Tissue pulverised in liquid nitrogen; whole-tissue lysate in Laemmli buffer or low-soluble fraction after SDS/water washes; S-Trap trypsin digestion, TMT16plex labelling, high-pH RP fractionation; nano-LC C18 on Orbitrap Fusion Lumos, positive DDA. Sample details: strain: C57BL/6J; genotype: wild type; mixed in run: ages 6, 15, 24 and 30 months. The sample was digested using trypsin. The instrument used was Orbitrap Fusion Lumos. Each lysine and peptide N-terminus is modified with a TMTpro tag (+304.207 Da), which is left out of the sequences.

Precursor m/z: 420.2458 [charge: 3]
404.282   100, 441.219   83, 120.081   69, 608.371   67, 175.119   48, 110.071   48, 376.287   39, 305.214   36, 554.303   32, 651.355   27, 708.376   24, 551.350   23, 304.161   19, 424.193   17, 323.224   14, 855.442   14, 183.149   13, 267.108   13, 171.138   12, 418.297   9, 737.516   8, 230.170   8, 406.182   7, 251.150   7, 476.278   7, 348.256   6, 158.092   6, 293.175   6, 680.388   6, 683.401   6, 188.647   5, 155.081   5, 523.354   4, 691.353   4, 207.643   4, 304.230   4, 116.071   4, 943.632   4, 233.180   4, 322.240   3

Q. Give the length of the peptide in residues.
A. The peptide is 8 residues long.

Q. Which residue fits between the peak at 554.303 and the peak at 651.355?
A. It works out to 97.052, which fits proline (P) (residue mass 97.053).

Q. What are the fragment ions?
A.
m/z 175.119: y1 +R
m/z 304.161: y2 +E
m/z 441.219: y3 +H
m/z 554.303: y4 +I
m/z 651.355: y5 +P
m/z 708.376: y6 +G
m/z 855.442: y7 +F
m/z 404.282: b1 +V
m/z 551.350: b2 +F
m/z 608.371: b3 +G
m/z 158.092: y1-NH3
m/z 424.193: y3-NH3
m/z 691.353: y6-NH3
m/z 376.287: a1
m/z 523.354: a2
m/z 155.081: internal GP
m/z 251.150: internal IH
m/z 267.108: internal HE
m/z 110.071: imm H
m/z 120.081: imm F
m/z 305.214: cleaved tag

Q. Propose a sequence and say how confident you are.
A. VFGPIHER (confidence 0.99)

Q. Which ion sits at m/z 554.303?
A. What appears at m/z 554.303 is y4, namely the last 4 residues (IHER), charge 1+.

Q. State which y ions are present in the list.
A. y1, y2, y3, y4, y5, y6 and y7.

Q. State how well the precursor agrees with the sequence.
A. m/z calculated: 420.2458. Resulting error: +0.1 ppm.

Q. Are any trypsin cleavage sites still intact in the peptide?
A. No.